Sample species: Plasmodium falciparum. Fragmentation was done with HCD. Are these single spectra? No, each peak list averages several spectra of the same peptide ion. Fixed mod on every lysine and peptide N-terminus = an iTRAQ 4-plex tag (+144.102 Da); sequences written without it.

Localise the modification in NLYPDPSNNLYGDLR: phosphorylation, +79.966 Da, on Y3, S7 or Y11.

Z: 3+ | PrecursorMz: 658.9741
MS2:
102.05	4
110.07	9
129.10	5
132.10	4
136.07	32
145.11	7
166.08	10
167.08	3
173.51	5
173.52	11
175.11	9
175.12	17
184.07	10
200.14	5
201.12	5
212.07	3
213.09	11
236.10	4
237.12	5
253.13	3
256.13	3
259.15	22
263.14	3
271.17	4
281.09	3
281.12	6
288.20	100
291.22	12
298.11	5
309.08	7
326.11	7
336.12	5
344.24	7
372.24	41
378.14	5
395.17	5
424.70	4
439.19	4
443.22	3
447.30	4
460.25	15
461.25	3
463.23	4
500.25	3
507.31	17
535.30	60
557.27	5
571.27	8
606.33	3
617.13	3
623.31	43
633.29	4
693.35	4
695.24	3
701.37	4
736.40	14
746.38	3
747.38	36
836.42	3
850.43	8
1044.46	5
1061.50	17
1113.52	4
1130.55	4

Site: S7. Peptide: NLYPDPS[Phospho]NNLYGDLR. The signal assigned to b3+ at 535.30 and b5+ at 747.38 is compatible with S7 and not with Y3. y5+ at 623.31 and y6+ at 736.40 can be explained by S7 but not by Y11.

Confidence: confident
Annotation:
175.12: y1+
288.20: y2+
460.25: y4+
623.31: y5+
736.40: y6+
259.15: b1+
372.24: b2+
535.30: b3+
747.38: b5+
271.17: y2-NH3+
443.22: y4-NH3+
1130.55: y10-H3PO4+
344.24: a2+
507.31: a3+
213.09: PD internal
336.12: YGD internal
136.07: imm. Y
145.11: intact tag
461.25: y4+ 13C